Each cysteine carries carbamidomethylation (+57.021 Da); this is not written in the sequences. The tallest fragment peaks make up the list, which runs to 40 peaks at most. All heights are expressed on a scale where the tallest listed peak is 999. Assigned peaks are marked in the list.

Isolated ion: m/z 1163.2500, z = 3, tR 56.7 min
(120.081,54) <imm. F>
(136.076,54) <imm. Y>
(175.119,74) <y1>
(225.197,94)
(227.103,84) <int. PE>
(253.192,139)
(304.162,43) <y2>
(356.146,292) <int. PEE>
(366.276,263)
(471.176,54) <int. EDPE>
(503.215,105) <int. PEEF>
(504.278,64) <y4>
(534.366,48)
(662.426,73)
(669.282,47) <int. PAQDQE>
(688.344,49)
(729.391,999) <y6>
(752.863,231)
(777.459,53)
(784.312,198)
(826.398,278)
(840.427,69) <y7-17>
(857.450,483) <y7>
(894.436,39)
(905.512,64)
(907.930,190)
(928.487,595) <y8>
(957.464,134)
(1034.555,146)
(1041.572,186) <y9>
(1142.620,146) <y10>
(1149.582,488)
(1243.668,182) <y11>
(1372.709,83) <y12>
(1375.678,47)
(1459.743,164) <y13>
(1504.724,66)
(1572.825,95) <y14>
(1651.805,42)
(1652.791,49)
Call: [Acetyl]-VLLPAQDQEDPEEFYVLSETTLAQPQSLER, probability 0.90
Mods: acetylation on the N-terminus | Precursor error: +6.9 ppm | Matched intensity: 59% | Cleavages seen: 12 of 29 | Taxon: Homo sapiens | Precursor neutral mass: 3486.728 Da | Order not shown by the fragments: V1-V16, P25-Q26, S27-L28

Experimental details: Sample from Homo sapiens. Proteins were digested with trypsin. Spectra were acquired by HCD fragmentation.